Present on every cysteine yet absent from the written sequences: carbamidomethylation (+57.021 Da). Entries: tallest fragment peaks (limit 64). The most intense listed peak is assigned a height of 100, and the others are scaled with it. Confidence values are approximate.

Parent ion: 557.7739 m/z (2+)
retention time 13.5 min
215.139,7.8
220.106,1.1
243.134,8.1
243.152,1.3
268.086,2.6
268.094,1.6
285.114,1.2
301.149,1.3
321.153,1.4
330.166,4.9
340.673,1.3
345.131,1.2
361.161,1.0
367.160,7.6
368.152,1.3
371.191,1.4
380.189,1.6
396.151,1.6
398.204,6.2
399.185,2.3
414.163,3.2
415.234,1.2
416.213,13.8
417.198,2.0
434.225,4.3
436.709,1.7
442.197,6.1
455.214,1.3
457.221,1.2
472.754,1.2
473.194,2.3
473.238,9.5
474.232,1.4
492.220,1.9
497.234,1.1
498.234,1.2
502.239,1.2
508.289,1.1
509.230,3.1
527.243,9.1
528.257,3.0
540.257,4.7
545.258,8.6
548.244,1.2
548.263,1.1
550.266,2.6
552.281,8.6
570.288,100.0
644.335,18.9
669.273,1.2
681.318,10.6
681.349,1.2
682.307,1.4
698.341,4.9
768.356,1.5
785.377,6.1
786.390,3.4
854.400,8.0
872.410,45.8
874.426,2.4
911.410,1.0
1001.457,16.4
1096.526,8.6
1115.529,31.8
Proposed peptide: LESSQPGPDGK (0.99)
Calculated mass: 1113.5302 Da; Share of listed intensity explained: 70%; Backbone bonds with an ion: 8 of 10; Protein: Uncharacterized protein (CCNA_00398, A0A0H3C6R0); Precursor neutral mass: 1113.533 Da; Order not shown by the fragments: P8-D9, G10-K11
Marked peaks: 416.213 [y4]; 473.238 [y5]; 570.288 [y6]; 698.341 [y7]; 785.377 [y8]; 872.410 [y9]; 436.709 [y9^2+]; 1001.457 [y10]; 243.134 [b2]; 330.166 [b3]; 417.198 [b4]; 545.258 [b5]; 911.410 [b9]; 301.149 [y3-18]; 398.204 [y4-18]; 552.281 [y6-18]; 340.673 [y7-18^2+]; 768.356 [y8-17]; 854.400 [y9-18]; 492.220 [y10-18^2+]; 399.185 [b4-18]; 527.243 [b5-18]; 681.318 [b7-18]; 682.307 [b7-17]; 215.139 [a2]; 367.160 [internal PGPD]

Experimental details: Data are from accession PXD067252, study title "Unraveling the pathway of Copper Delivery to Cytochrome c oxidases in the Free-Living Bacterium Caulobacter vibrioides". The sample derives from Caulobacter vibrioides NA1000. Peptides were produced with trypsin as the protease. The measurements were made on timsTOF Pro.